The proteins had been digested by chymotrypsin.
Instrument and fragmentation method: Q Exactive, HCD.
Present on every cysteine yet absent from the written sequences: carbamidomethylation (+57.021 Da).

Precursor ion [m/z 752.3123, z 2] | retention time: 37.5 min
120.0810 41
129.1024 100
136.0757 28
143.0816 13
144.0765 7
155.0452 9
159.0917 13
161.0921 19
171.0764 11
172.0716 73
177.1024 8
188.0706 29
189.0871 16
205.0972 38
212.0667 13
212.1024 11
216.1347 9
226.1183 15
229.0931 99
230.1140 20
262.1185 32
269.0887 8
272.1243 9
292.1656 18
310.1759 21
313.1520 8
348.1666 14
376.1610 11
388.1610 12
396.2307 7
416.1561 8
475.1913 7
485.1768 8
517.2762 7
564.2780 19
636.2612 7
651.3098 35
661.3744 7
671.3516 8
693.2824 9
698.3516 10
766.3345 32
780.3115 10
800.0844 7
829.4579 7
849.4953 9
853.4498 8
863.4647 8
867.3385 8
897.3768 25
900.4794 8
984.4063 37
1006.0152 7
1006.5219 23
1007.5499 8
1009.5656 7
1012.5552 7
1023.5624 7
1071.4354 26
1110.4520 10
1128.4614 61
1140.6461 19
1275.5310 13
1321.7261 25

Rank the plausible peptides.
NGGFGSSMDSKSSGW (0.99)

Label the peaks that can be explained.
mz,ion
205.0972,y_1
262.1185,y_2
564.2780,y_5
651.3098,y_6
766.3345,y_7
897.3768,y_8
984.4063,y_9
1071.4354,y_10
1128.4614,y_11
1275.5310,y_12
172.0716,b_2
229.0931,b_3
376.1610,b_4
1110.4520,y_11-H2O
155.0452,b_2-NH3
212.0667,b_3-NH3
416.1561,b_5-NH3
144.0765,a_2
348.1666,a_4
216.1347,internal SK
120.0810,immonium F
159.0917,immonium W

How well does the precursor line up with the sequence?
m/z (calc) = 752.3121; error = +0.3 ppm.

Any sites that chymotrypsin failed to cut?
Count: 1. Location: after F4.

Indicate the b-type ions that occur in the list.
b2, b3 and b4.